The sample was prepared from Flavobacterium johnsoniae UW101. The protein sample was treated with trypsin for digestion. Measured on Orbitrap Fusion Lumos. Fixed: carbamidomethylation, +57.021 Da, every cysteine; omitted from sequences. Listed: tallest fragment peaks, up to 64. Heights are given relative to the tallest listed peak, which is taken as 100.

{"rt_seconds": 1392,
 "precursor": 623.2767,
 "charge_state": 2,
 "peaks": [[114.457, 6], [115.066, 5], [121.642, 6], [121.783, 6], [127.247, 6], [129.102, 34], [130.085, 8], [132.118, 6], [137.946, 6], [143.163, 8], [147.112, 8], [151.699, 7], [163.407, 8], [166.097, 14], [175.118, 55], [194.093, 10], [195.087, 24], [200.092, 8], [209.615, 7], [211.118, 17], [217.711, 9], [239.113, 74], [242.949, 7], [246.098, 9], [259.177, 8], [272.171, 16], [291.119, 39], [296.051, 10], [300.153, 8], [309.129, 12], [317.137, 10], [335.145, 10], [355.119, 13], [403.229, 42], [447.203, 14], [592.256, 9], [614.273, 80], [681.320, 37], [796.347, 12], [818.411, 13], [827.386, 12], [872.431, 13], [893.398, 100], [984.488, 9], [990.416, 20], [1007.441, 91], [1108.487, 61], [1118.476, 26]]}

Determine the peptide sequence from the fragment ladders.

Precursor record: m/z 623.2767 | charge 2+ | neutral mass 1244.539 Da.

y fragments, read from the C-terminus, starting with one water and one proton (19.018):
y1 175.118: +156.100 = R
y3 403.229: +228.111 = tentatively D + L/I, or E + V, or M + P, order unknown
y5 681.320: +278.091 = tentatively D + Y, or F + M, or M + M(+15.99), order unknown
y6 796.347: +115.027 = D
y7 893.398: +97.051 = P
y8 1007.441: +114.043 = N
y9 1108.487: +101.046 = T
Step from the last y ion to MH+: 137.06 = H

That gives HTNPD{278.091}{228.111}R; these steps do not settle the rest.

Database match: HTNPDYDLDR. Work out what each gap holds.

278.091 Da is YD, whose residues add up to 278.090.
228.111 Da is LD, whose residues add up to 228.111.
Calculated mass 1244.542 Da; observed 1244.539 Da.

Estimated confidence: confident, 99%
Peak annotations: 175.118 -> y1, 211.118 -> a2, 239.113 -> b2, 335.145 -> b3-H2O, 403.229 -> y3, 447.203 -> y7^2+, 614.273 -> precursor-H2O^2+, 681.320 -> y5, 796.347 -> y6, 893.398 -> y7, 990.416 -> y8-NH3, 1007.441 -> y8, 1108.487 -> y9